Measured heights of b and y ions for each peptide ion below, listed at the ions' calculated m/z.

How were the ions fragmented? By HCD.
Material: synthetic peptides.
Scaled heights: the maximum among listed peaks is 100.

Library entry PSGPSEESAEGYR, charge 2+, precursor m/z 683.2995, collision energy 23
175.119 , 17 "y1"; 185.092 , 54 "b2"; 242.114 , 33 "b3"; 395.204 , 33 "y3"; 555.241 , 12 "b6"
562.746 , 31 "y10++"; 591.257 , 100 "y11++"; 595.283 , 19 "y5"; 634.773 , 49 "y12++"; 682.315 , 38 "y6"
811.358 , 41 "y7"; 842.353 , 12 "b9"; 971.395 , 11 "b10"; 1027.433 , 19 "y9"; 1124.485 , 25 "y10"
1181.507 , 41 "y11"

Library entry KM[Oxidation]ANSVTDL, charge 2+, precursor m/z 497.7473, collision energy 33
132.102 , 80 "y1"; 247.129 , 100 "y2"; 274.628 , 10 "b5++"; 276.138 , 10 "b2"; 347.175 , 9 "b3"
348.177 , 20 "y3"; 374.687 , 18 "b7++"; 461.218 , 16 "b4"; 548.250 , 96 "b5"; 647.318 , 57 "b6"
648.320 , 13 "y6"; 748.366 , 25 "b7"; 863.393 , 47 "b8"

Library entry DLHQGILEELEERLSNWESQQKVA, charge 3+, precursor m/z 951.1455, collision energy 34
189.123 , 11 "y2"; 229.118 , 8 "b2"; 317.218 , 28 "y3"; 366.177 , 100 "b3"; 445.277 , 7 "y4"
494.236 , 40 "b4"; 551.257 , 24 "b5"; 660.367 , 7 "y6"; 664.341 , 28 "b6"; 777.425 , 10 "b7"
787.900 , 5 "y13++"; 789.410 , 7 "y7"; 838.436 , 7 "b14++"; 906.468 , 15 "b8"; 938.974 , 16 "b16++"
1032.013 , 9 "b17++"; 1035.510 , 10 "b9"; 1094.548 , 8 "y18++"; 1096.535 , 19 "b18++"; 1140.051 , 9 "b19++"
1204.080 , 10 "b20++"; 1243.630 , 14 "y21++"; 1268.109 , 6 "b21++"

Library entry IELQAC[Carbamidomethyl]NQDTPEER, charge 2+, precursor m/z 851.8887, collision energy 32
175.119 , 16 "y1"; 243.134 , 100 "b2"; 304.162 , 23 "y2"; 356.218 , 20 "b3"; 433.204 , 4 "y3"
484.277 , 8 "b4"; 530.257 , 80 "y4"; 555.314 , 6 "b5"; 574.735 , 3 "y9++"; 610.254 , 1 "y10++"
631.305 , 59 "y5"; 674.283 , 4 "y11++"; 715.344 , 3 "b6"; 730.825 , 3 "y12++"; 746.332 , 25 "y6"
829.387 , 1 "b7"; 874.390 , 17 "y7"; 957.446 , 1 "b8"; 988.433 , 37 "y8"; 1148.464 , 60 "y9"
1219.501 , 92 "y10"; 1347.559 , 24 "y11"; 1460.643 , 14 "y12"; 1589.686 , 2 "y13"

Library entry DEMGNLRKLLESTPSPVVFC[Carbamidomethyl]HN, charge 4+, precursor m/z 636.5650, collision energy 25
133.061 , 29 "y1"; 245.077 , 9 "b2"; 270.120 , 10 "y2"; 289.113 , 12 "y4++"; 338.647 , 13 "y5++"
430.150 , 17 "y3"; 436.708 , 67 "y7++"; 528.750 , 6 "y9++"; 557.951 , 5 "b15+++"; 577.219 , 50 "y4"
590.301 , 10 "b16+++"; 623.324 , 6 "b17+++"; 676.287 , 77 "y5"; 744.380 , 27 "b13++"; 775.356 , 14 "y6"
836.422 , 100 "b15++"; 872.408 , 21 "y7"; 934.483 , 48 "b17++"; 984.017 , 12 "b18++"

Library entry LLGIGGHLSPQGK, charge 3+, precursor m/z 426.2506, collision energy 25
147.113 , 1 "y1"; 204.134 , 4 "y2"; 227.175 , 9 "b2"; 284.197 , 2 "b3"; 315.184 , 1 "y6++"
324.695 , 1 "b7++"; 332.193 , 1 "y3"; 383.714 , 4 "y7++"; 397.281 , 1 "b4"; 412.225 , 3 "y8++"
429.246 , 6 "y4"; 440.735 , 16 "y9++"; 497.277 , 5 "y10++"; 516.278 , 7 "y5"; 525.788 , 100 "y11++"
537.309 , 1 "b11++"; 582.330 , 27 "y12++"; 629.362 , 5 "y6"; 648.383 , 1 "b7"; 766.421 , 1 "y7"
823.442 , 1 "y8"; 880.464 , 5 "y9"; 1050.569 , 1 "y11"

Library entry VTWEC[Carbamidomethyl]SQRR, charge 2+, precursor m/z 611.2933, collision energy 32
175.119 , 100 "y1"; 201.123 , 46 "b2"; 331.220 , 5 "y2"; 353.674 , 94 "y5++"; 387.203 , 4 "b3"
418.196 , 16 "y6++"; 459.279 , 4 "y3"; 511.235 , 96 "y7++"; 516.245 , 13 "b4"; 546.311 , 9 "y4"
561.759 , 93 "y8++"; 706.341 , 17 "y5"; 835.384 , 11 "y6"; 1021.463 , 13 "y7"; 1047.468 , 37 "b8"

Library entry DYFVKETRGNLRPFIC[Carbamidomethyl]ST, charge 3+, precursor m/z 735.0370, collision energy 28
120.066 , 30 "y1"; 207.098 , 18 "y2"; 279.098 , 43 "b2"; 367.128 , 8 "y3"; 426.166 , 37 "b3"
525.234 , 9 "b4"; 660.846 , 16 "y11++"; 662.338 , 8 "b11++"; 711.370 , 60 "y12++"; 724.333 , 12 "y6"
740.389 , 11 "b12++"; 775.891 , 39 "y13++"; 782.372 , 11 "b6"; 839.938 , 100 "y14++"; 862.449 , 12 "b14++"
889.473 , 98 "y15++"; 918.991 , 17 "b15++"; 963.007 , 91 "y16++"; 999.007 , 14 "b16++"; 1042.523 , 23 "b17++"

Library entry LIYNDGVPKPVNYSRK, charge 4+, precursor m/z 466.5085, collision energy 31
147.113 , 22 "y1"; 227.175 , 16 "b2"; 277.158 , 6 "y4++"; 303.214 , 2 "y2"; 363.545 , 5 "y9+++"
390.239 , 5 "b3"; 390.246 , 5 "y3"; 432.240 , 36 "y7++"; 496.288 , 6 "y8++"; 504.282 , 4 "b4"
544.814 , 100 "y9++"; 546.286 , 6 "y14+++"; 553.309 , 10 "y4"; 583.981 , 4 "y15+++"; 594.348 , 8 "y10++"
619.309 , 6 "b5"; 622.859 , 25 "y11++"; 667.352 , 9 "y5"; 676.330 , 5 "b6"; 680.373 , 56 "y12++"
737.390 , 43 "b13++"; 737.394 , 43 "y13++"; 766.421 , 3 "y6"; 818.926 , 11 "y14++"; 863.473 , 61 "y7"
1088.621 , 18 "y9"

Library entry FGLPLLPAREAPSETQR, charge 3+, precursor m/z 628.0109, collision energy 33
175.119 , 8 "y1"; 205.097 , 10 "b2"; 318.181 , 3 "b3"; 359.180 , 1 "y6++"; 404.225 , 3 "y3"
528.318 , 1 "b5"; 533.268 , 1 "y4"; 537.270 , 1 "y9++"; 572.789 , 1 "y10++"; 620.300 , 2 "y5"
621.315 , 50 "y11++"; 677.857 , 32 "y12++"; 717.353 , 4 "y6"; 734.399 , 22 "y13++"; 782.926 , 100 "y14++"
788.390 , 2 "y7"; 839.468 , 4 "y15++"; 867.979 , 10 "y16++"; 917.432 , 2 "y8"

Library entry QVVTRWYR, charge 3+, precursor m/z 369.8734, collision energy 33
175.119 , 33 "y1"; 338.182 , 13 "y2"; 340.685 , 11 "y4++"; 391.209 , 63 "y5++"; 440.743 , 100 "y6++"
467.251 , 2 "b7++"; 490.277 , 17 "y7++"; 524.262 , 28 "y3"